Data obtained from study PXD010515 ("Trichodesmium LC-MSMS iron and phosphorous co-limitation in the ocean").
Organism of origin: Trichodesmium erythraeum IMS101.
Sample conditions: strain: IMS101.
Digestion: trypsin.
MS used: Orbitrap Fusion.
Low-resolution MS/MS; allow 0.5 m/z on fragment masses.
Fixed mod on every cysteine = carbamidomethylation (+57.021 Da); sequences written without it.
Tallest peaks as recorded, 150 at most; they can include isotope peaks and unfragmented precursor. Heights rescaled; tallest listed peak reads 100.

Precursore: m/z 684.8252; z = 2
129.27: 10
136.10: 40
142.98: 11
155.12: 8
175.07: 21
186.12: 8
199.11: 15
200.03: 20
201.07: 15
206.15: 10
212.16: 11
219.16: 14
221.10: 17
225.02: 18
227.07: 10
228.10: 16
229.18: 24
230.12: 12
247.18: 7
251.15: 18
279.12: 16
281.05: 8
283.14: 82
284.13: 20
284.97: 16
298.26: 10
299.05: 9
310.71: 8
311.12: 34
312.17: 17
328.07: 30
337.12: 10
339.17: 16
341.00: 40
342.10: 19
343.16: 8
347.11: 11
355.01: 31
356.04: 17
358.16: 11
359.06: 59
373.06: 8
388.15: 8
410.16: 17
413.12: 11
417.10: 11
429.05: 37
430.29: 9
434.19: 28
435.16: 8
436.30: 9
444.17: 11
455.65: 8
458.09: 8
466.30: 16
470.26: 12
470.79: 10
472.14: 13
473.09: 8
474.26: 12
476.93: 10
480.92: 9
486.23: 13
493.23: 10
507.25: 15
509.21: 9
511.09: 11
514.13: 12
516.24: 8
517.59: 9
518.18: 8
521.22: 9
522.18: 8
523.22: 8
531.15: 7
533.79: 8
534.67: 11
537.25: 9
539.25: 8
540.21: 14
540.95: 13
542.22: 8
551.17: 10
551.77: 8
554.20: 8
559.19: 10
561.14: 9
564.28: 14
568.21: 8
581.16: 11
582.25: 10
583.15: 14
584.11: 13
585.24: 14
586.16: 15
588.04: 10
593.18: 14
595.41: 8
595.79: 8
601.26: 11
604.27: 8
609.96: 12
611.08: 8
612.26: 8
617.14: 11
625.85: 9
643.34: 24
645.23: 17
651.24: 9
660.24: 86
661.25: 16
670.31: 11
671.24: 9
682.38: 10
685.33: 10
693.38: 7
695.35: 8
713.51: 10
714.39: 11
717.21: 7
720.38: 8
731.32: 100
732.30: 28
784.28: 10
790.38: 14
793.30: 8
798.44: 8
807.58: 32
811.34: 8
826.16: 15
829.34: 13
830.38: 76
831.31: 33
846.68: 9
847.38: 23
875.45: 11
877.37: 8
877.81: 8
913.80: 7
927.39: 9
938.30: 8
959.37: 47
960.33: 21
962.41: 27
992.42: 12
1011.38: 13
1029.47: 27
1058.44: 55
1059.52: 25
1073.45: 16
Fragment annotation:
y1 +R: 175.07
y3 +GD: 347.11
y4 +S: 434.19
y6 +PE: 660.24
y7 +A: 731.32
y8 +V: 830.38
y9 +E: 959.37
y10 +V: 1058.44
b2 +YF: 311.12
b3 +V: 410.16
b4 +E: 539.25
y4-NH3: 417.10
b4-H2O: 521.22
a2: 283.14
y4 isotope: 435.16
y6 isotope: 661.25
y7 isotope: 732.30
y8 isotope: 831.31
y9 isotope: 960.33
y10 isotope: 1059.52
Peptide call: YFVEVAPESGDR (0.99)
Matched intensity: 30% | Bond coverage: 8 of 11 | Neutral mass: 1367.636 Da | Stretches of unproven order: Y1-F2, P7-E8, G10-D11